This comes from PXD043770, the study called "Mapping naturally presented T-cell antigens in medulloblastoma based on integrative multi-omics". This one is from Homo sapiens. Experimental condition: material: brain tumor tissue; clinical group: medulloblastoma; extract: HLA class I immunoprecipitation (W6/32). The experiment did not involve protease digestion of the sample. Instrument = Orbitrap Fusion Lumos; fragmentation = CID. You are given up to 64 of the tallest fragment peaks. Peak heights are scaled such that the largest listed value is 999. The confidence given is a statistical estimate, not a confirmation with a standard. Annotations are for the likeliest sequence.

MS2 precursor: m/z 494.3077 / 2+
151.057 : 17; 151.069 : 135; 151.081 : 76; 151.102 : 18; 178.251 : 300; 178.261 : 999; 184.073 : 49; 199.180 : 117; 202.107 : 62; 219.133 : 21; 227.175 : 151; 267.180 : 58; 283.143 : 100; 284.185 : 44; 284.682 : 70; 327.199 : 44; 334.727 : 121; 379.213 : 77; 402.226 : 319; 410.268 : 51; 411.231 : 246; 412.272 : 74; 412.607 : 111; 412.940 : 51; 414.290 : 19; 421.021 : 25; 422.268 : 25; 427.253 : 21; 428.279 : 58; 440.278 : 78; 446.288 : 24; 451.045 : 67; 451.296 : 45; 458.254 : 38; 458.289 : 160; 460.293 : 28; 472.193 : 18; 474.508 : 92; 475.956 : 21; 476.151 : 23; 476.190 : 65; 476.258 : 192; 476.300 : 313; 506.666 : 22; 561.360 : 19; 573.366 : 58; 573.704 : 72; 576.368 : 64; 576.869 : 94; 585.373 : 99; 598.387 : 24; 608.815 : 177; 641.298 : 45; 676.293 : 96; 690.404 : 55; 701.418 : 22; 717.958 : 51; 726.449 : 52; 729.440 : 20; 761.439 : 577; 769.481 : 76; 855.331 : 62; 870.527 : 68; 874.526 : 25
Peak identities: 219.133 y2 | 561.360 y5 | 690.404 y6 | 761.439 y7 | 874.526 y8 | 227.175 b2 | 427.253 b4 | 769.481 b7 | 870.527 b8 | 199.180 a2
Peptide: ILAEKTITV - 99%
Modified residues: none; Chemical formula: C45H82N10O14; Theoretical neutral mass: 986.6012 Da; Precursor error: -0.4 ppm; Share of listed intensity explained: 18%; Cleavages seen: 6 of 8